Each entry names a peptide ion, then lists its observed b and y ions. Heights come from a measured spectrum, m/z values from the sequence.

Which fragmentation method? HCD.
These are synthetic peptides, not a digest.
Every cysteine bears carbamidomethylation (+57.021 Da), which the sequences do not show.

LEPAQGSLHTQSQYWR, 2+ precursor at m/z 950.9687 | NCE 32
175.119/0.08 (y1)
243.134/0.09 (b2)
340.187/0.02 (b3)
361.198/0.05 (y2)
411.224/0.01 (b4)
524.262/0.05 (y3)
539.282/0.01 (b5)
553.262/0.04 (y8++)
596.304/0.01 (b6)
652.320/0.03 (y4)
653.320/0.02 (y10++)
681.831/0.05 (y11++)
683.336/0.01 (b7)
739.352/0.10 (y5)
745.860/0.06 (y12++)
781.379/0.07 (y13++)
796.420/0.01 (b8)
829.905/1.00 (y14++)
867.411/0.12 (y6)
894.427/0.02 (y15++)
933.479/0.04 (b9)
968.458/0.27 (y7)
1034.526/0.01 (b10)
1105.517/0.30 (y8)
1162.585/0.01 (b11)
1218.601/0.09 (y9)
1305.633/0.09 (y10)
1362.655/0.25 (y11)
1490.714/0.06 (y12)
1561.751/0.04 (y13)
1658.803/0.07 (y14)

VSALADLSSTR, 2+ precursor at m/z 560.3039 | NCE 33
175.119/0.12 (y1)
187.108/0.22 (b2)
258.145/0.27 (b3)
276.167/0.05 (y2)
363.199/0.14 (y3)
431.735/0.03 (y8++)
442.266/0.03 (b5)
450.231/0.28 (y4)
510.770/0.05 (y10++)
557.293/0.02 (b6)
563.315/0.58 (y5)
670.377/0.02 (b7)
678.342/0.59 (y6)
749.379/1.00 (y7)
862.463/0.41 (y8)
933.500/0.41 (y9)
1020.532/0.31 (y10)

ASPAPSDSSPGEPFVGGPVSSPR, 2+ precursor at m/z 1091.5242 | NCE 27
159.076/0.01 (b2)
175.119/0.02 (y1)
256.129/0.11 (b3)
272.172/0.09 (y2)
327.166/0.17 (b4)
359.204/0.07 (y3)
424.219/0.02 (b5)
446.236/0.09 (y4)
511.251/0.01 (b6)
550.298/0.01 (y11++)
626.278/0.03 (b7)
642.357/0.05 (y6)
691.857/0.08 (y14++)
699.378/0.08 (y7)
713.310/0.05 (b8)
735.373/0.02 (y15++)
756.400/0.37 (y8)
778.889/0.01 (y16++)
800.342/0.15 (b9)
855.468/0.09 (y9)
897.395/0.01 (b10)
928.445/1.00 (y19++)
954.416/0.01 (b11)
963.963/0.04 (y20++)
1002.537/0.02 (y10)
1012.490/0.97 (y21++)
1056.006/0.05 (y22++)
1083.459/0.13 (b12)
1099.589/0.66 (y11)
1228.632/0.03 (y12)
1285.654/0.05 (y13)
1327.580/0.02 (b14)
1382.706/0.64 (y14)
1426.649/0.04 (b15)
1469.738/0.12 (y15)
1483.670/0.01 (b16)
1540.691/0.01 (b17)
1556.770/0.12 (y16)
1671.797/0.03 (y17)
1736.813/0.01 (b19)
1758.829/0.02 (y18)
1855.882/0.14 (y19)
1926.919/0.02 (y20)